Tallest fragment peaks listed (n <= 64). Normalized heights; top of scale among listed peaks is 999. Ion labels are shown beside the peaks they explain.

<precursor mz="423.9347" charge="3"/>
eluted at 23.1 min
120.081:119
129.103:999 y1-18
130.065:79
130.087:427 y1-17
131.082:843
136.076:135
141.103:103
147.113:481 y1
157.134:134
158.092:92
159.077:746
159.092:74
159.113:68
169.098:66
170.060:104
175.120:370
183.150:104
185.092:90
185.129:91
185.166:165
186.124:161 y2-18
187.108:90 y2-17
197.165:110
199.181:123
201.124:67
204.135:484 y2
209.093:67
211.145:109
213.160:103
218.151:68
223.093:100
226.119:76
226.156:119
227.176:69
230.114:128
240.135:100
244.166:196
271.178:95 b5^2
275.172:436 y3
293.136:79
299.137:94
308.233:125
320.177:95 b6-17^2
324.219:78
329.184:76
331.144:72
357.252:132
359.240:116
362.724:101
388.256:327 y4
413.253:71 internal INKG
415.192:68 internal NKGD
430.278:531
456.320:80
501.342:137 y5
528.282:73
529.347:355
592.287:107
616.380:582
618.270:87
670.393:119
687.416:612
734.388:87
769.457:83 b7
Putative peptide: KINKGDIIIAGK - 98%
Formula: C57H104N16O16; Matched intensity: 32%; Backbone bonds with an ion: 6 of 11

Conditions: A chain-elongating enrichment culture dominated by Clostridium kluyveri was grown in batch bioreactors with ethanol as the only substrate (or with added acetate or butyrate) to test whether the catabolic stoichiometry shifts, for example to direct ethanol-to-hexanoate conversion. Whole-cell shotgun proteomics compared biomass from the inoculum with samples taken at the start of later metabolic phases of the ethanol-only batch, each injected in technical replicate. Cell pellets lysed by bead beating in TEAB/NaDOC/B-PER, TCA precipitation, reduction, alkylation, trypsin digestion, HLB SPE; nanoLC C18 (EASY-nLC 1200) with Q Exactive Plus Orbitrap, DDA top 10, label-free quantification. Sample details: organism: Clostridium kluyveri-dominated enrichment culture; material: cell pellet; medium: mineral medium. Enzyme: trypsin. MS2 fragmentation method: HCD.